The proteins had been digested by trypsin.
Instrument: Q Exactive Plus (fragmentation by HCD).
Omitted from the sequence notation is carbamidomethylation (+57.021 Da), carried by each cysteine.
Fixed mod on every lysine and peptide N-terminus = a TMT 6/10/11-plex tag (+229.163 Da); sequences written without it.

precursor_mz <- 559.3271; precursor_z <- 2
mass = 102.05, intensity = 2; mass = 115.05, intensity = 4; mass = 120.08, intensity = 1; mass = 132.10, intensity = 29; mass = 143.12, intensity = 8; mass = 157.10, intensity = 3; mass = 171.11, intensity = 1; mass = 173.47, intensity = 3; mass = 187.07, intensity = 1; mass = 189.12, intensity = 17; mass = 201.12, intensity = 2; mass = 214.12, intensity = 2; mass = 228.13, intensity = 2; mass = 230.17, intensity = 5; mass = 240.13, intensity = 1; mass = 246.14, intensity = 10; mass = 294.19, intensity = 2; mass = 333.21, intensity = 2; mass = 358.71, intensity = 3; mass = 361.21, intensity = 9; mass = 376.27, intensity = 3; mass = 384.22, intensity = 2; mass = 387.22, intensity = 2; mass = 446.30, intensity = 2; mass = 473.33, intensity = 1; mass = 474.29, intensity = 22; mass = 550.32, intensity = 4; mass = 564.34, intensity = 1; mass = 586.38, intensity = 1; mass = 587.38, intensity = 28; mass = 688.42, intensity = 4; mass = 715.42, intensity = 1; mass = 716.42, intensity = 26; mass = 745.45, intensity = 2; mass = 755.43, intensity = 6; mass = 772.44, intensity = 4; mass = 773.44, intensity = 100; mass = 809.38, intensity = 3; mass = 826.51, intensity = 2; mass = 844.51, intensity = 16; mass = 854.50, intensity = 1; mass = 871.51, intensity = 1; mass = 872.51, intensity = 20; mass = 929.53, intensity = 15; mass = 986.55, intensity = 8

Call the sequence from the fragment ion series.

Taking the precursor at m/z 559.3271 with its charge of 2+, we get a neutral mass of 1116.640 Da.

With water plus a proton (19.018) as the starting point, the y ladder from the C-terminus reads:
y1 132.10: +113.08 = L/I
y2 189.12: +57.02 = G
y3 246.14: +57.02 = G
The last y ion falls 871.51 short of MH+, which corresponds to an unassigned stretch

The b ladder begins at 1.007 (a proton) and is read from the N-terminus:
b1 361.21: +360.20 = M with the terminal +229.16
b2 474.29: +113.08 = L/I
b3 587.38: +113.09 = L/I
b4 716.42: +129.04 = E
b5 773.44: +57.02 = G
b6 872.51: +99.07 = V
b7 929.53: +57.02 = G
b8 986.55: +57.02 = G
Gap between the last b ion and the whole peptide (MH+, less water): 113.09 = L/I

Peptide matched to the spectrum: MLLEGVGGL, computed mass 1116.642 Da. The steps do not tell L from I, so the letters chosen there are not shown by the ladders.

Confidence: secure
Identified fragments: 773.44 [b5]; 132.10 [y1]; 587.38 [b3]; 716.42 [b4]; 474.29 [b2]; 872.51 [b6]; 189.12 [y2]; 844.51 [a6]; 929.53 [b7]; 246.14 [y3]; 361.21 [b1]; 986.55 [b8]; 755.43 [b5-H2O]; 230.17 [whole tag]; 550.32 [precursor-H2O++]; 688.42 [a4]; 115.05 [int. GG]; 157.10 [int. GV]; 228.13 [y3-H2O]; 446.30 [a2]; 333.21 [a1]; 214.12 [int. GVG]; 102.05 [imm E]; 745.45 [a5]; 854.50 [b6-H2O]; 171.11 [y2-H2O]; 187.07 [int. EG]